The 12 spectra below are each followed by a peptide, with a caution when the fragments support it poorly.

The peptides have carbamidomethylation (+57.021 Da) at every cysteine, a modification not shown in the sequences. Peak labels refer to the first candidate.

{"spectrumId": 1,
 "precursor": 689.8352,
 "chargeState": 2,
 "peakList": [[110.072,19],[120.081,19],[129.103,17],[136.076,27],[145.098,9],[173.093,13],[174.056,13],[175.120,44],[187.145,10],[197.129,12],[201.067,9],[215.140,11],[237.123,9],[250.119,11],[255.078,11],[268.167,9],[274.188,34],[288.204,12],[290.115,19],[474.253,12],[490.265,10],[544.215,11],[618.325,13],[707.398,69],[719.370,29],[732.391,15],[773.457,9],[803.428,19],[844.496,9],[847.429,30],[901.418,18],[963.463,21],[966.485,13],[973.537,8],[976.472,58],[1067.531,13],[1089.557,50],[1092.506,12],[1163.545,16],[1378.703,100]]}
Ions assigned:
y1 +R 175.120
y2 +V 274.188
y6 732.391
y7 +A 803.428
y8 +C 963.463
y9 +E 1092.506
y10 +A 1163.545
b2 +LT 215.140
b2-H2O 197.129
b3-H2O 268.167
a2 187.145
What it could be:
1. LTAECATLDEVR isolated at M+1, 90%
Formula: C56H96N16O22S; Matched intensity: 24%; From protein: HAD family hydrolase (SRIMR7_28320, A0ABY3Z8E1)

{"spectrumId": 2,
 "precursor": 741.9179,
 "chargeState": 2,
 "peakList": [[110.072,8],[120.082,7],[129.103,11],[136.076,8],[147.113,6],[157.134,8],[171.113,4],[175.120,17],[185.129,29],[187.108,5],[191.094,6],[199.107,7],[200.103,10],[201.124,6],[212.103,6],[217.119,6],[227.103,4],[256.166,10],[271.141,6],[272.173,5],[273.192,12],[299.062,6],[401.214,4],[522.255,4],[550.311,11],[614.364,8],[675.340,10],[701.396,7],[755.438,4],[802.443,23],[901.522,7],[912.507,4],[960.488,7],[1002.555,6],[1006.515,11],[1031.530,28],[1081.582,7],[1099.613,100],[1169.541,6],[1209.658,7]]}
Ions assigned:
y1 +R 175.120
y6 614.364
y7 +S 701.396
y8 +T 802.443
y10 +TV 1002.555
y11 +P 1099.613
y11(2+) 550.311
b2 +LA 185.129
b3 +A 256.166
y12-H2O 1209.658
a2 157.134
int PT-CO 171.113
int PT 199.107
int AQ 200.103
int TV 201.124
int AAQ 271.141
What it could be:
1. LAAQPTVTSPIASAR, 99%
Formula: C64H111N19O21; Matched intensity: 59%; From protein: General stress protein 69 (yhdN7, A0ABY3Z3K4)

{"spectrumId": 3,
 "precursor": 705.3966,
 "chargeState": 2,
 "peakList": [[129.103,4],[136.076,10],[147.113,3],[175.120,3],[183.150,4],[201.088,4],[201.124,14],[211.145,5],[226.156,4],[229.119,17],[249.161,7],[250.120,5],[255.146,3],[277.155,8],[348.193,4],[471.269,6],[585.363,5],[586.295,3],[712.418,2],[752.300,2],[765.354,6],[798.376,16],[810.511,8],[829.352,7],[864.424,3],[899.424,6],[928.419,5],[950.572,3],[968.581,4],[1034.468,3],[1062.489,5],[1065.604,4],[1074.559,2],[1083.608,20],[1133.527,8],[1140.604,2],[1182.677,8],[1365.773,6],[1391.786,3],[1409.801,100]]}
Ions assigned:
y1 +R 175.120
y2-NH3 255.146
What it could be:
1. LRLEGEPGALTPR isolated at M+1, 45%
2. SLAEAARERLHR isolated at M+1, 5%

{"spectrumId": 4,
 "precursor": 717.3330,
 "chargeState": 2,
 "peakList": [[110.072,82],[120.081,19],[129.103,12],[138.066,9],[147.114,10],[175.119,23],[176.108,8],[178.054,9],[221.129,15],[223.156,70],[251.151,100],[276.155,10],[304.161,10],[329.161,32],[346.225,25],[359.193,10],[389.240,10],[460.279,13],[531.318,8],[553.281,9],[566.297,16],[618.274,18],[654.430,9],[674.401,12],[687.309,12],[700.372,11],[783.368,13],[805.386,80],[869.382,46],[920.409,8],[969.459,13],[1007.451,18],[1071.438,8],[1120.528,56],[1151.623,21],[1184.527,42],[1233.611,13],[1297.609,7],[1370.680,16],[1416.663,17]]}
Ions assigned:
y1 +K 147.114
y3 +PD 359.193
y5 +GH 553.281
y7 +TE 783.368
y9 +SV 969.459
y1-H2O 129.103
b9-H2O 920.409
a2 221.129
imm H 110.072
imm F 120.081
What it could be:
1. FTSESVTEGHPDK, 70%

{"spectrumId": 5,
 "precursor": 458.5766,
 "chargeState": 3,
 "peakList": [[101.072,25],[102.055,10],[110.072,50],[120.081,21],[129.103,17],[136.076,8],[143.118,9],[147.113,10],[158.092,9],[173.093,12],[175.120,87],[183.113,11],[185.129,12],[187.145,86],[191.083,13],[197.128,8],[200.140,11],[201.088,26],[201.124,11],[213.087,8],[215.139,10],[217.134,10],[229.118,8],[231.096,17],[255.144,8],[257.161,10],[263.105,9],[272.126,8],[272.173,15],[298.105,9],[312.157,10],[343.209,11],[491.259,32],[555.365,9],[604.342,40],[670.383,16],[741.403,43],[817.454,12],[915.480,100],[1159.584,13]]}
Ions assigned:
y1 +R 175.120
y5 491.259
y6 +I 604.342
y7 +H 741.403
y11 1159.584
b2 +TI 215.139
y1-NH3 158.092
b2-H2O 197.128
a2 187.145
int AE-CO 173.093
int IA 185.129
int AE 201.088
int AEA 272.126
imm E 102.055
imm H 110.072
imm F 120.081
What it could be:
1. TIAEAFHIASTGR, 85%
Formula: C60H96N18O19; Matched intensity: 56%; From protein: Acetolactate synthase (ilvB2, A0ABY3YXL5)

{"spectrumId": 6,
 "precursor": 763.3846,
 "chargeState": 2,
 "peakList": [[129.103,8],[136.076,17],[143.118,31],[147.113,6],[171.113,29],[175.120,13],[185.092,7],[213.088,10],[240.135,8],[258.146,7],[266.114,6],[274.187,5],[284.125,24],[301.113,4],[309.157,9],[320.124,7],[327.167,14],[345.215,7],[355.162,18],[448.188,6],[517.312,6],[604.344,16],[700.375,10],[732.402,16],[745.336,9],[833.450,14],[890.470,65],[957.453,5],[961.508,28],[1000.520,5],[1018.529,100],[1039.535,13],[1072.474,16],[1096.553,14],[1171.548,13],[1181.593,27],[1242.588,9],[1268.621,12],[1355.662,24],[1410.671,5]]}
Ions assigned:
y1 +R 175.120
y2 +V 274.187
y5 +SGV 517.312
y6 +S 604.344
y7 +Q 732.402
y8 +T 833.450
y9 +G 890.470
y10 +A 961.508
y11 +G 1018.529
y12 +Y 1181.593
y13 +S 1268.621
y14 +S 1355.662
b2 +AV 171.113
b3 +S 258.146
y11-H2O 1000.520
b3-H2O 240.135
b4-H2O 327.167
a2 143.118
imm Y 136.076
What it could be:
1. AVSSYGAGTQSSGVVR, 99%
Formula: C63H104N20O24; Matched intensity: 68%; From protein: Hypoxanthine phosphoribosyltransferase (hpt, A0ABY3Z0T1)

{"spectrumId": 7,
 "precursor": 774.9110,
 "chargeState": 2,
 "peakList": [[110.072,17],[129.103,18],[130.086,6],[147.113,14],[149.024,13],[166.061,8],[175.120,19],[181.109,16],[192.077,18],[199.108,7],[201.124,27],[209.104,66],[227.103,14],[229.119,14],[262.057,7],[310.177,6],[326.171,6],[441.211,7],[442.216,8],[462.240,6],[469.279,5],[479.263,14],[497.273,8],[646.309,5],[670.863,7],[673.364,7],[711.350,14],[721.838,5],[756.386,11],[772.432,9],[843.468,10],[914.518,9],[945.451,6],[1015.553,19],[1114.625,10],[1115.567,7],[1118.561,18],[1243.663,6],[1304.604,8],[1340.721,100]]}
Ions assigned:
y1 +R 175.120
y6 673.364
y7 +V 772.432
y8 +A 843.468
y10 +TA 1015.553
y11 +V 1114.625
y12 +E 1243.663
y13 +P 1340.721
y13(2+) 670.863
b2 +AH 209.104
a2 181.109
int PE-CO 199.108
int VT 201.124
int PE 227.103
int EV 229.119
int PEV 326.171
imm H 110.072
What it could be:
1. AHPEVTAAVQEAVAR, 99%
Formula: C66H109N21O22; Matched intensity: 61%; From protein: Glutamate-1-semialdehyde 2,1-aminomutase (hemL2, A0ABY3Z3R8)

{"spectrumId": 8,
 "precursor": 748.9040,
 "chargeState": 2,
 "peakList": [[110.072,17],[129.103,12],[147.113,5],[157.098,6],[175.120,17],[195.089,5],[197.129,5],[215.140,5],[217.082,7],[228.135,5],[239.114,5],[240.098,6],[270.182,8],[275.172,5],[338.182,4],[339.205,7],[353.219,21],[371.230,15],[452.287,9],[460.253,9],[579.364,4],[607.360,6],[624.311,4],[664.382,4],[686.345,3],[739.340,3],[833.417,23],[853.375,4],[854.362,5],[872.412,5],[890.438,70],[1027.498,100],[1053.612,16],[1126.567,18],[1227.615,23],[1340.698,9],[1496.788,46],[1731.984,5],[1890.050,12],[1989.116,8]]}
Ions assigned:
y1 +R 175.120
y4 +GLD 460.253
y7 +PFE 833.417
y8 +G 890.438
y9 +H 1027.498
y10 +V 1126.567
y11 +T 1227.615
y12 +I 1340.698
b2 +GV 157.098
b3 +I 270.182
b4 +T 371.230
b6 +VH 607.360
b7 +G 664.382
b4-H2O 353.219
b5-H2O 452.287
a2 129.103
a6 579.364
parent 1496.788
int HG 195.089
int IT-H2O 197.129
int IT 215.140
int TVH 338.182
imm H 110.072
What it could be:
1. GVITVHGPFEGLDR, 90%
Formula: C67H105N19O20; Matched intensity: 81%; From protein: Valine--tRNA ligase (valS, A0ABY3Z8G7)

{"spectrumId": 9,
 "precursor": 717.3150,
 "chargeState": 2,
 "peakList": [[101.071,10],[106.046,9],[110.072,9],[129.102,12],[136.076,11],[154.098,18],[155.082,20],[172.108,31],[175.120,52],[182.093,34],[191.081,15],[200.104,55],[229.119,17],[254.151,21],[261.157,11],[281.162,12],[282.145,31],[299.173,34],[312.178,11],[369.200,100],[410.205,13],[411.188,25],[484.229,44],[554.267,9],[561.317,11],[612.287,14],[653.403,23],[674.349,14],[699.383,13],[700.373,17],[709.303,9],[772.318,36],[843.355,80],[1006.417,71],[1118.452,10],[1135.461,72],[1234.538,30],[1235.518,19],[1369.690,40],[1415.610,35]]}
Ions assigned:
y1 +R 175.120
y2 +H 312.178
y3 +G 369.200
y4 +N[Deamidated] 484.229
y5 +Q 612.287
y6 +C 772.318
y7 +A 843.355
y8 +Y 1006.417
y9 +E 1135.461
y10 +V 1234.538
b2 +QA 200.104
b3 +V 299.173
b2-H2O 182.093
b3-H2O 281.162
b3-NH3 282.145
b4-H2O 410.205
b4-NH3 411.188
a1 101.071
a2 172.108
int VE 229.119
imm H 110.072
imm Y 136.076
What it could be:
1. QAVEYACQN[Deamidated]GHR, 99%
Formula: C58H88N20O21S; Matched intensity: 72%; From protein: RNA polymerase-binding protein RbpA (rbpA1, A0ABY3YSM1)

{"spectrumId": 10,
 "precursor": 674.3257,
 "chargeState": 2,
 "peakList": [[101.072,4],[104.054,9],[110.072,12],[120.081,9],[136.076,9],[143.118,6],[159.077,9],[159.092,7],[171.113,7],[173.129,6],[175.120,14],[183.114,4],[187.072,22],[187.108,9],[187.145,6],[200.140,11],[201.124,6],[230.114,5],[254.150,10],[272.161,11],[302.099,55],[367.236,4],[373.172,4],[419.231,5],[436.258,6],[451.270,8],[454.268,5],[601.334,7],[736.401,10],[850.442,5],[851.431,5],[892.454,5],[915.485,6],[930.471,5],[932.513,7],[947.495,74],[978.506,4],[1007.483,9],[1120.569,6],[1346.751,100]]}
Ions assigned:
y1 +R 175.120
y3 +LY 451.270
y6 +GLD 736.401
y7 +N 850.442
y8 +P 947.495
b2 +DA 187.072
b3 +D 302.099
y8-NH3 930.471
a2 159.077
int GL-CO 143.118
int GL 171.113
imm Y 136.076
What it could be:
1. DADVPNGLDLYR, 90%
Formula: C58H90N16O21; Matched intensity: 44%; From protein: Aromatic amino acid aminotransferase (pat1, A0ABY3Z2F3)

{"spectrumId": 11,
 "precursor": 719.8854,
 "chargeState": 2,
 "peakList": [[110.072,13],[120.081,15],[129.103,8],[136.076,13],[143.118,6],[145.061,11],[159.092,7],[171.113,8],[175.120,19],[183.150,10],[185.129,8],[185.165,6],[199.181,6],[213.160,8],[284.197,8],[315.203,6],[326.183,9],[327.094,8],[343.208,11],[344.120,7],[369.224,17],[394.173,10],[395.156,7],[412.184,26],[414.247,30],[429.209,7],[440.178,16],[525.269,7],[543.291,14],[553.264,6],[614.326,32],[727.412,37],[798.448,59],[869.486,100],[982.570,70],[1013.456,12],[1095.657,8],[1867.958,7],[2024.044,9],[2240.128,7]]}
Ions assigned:
y1 +R 175.120
y3 +PA 343.208
y4 +A 414.247
y5 +E 543.291
y6 +A 614.326
y7 +L 727.412
y8 +A 798.448
y9 +A 869.486
y10 +L 982.570
y11 +L 1095.657
b4 344.120
y3-NH3 326.183
b4-NH3 327.094
b5-NH3 440.178
b6-NH3 553.264
int GL-CO 143.118
int GL 171.113
int LA 185.129
int GLL 284.197
What it could be:
1. NGN[Deamidated]GLLAALAEAPAR, 85%
2. N[Deamidated]GNGLLAALAEAPAR, 10%
Formula: C61H103N19O21; Matched intensity: 68%; From protein: 6-phosphogluconolactonase (pgl2, A0ABY3Z8P6)

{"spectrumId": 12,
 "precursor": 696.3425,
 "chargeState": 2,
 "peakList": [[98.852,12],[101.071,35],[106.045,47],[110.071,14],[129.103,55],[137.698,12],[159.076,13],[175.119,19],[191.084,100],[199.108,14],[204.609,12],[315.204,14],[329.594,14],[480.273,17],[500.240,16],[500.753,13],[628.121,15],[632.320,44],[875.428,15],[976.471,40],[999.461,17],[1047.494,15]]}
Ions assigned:
y1 +R 175.119
y10 976.471
y11 +A 1047.494
b9 875.428
b2-NH3 199.108
b5-NH3 500.240
What it could be:
1. KSEATGTEAVEGGR, 90%
Formula: C55H94N18O24; Matched intensity: 21%; From protein: DNA polymerase I (polA2, A0ABY3Z8J2)

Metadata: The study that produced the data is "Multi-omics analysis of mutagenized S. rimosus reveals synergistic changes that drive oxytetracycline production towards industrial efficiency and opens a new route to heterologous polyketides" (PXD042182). Sample source (organism): Streptomyces rimosus subsp. rimosus. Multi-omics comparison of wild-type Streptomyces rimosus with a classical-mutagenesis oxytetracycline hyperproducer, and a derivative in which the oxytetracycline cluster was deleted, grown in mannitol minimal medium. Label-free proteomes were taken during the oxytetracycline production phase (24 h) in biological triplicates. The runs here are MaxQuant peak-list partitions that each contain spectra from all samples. Digestion protease: trypsin. Spectra from Q Exactive HF. These are deconvoluted peaks, so an ion of higher charge, the precursor included, can appear at its 1+ m/z.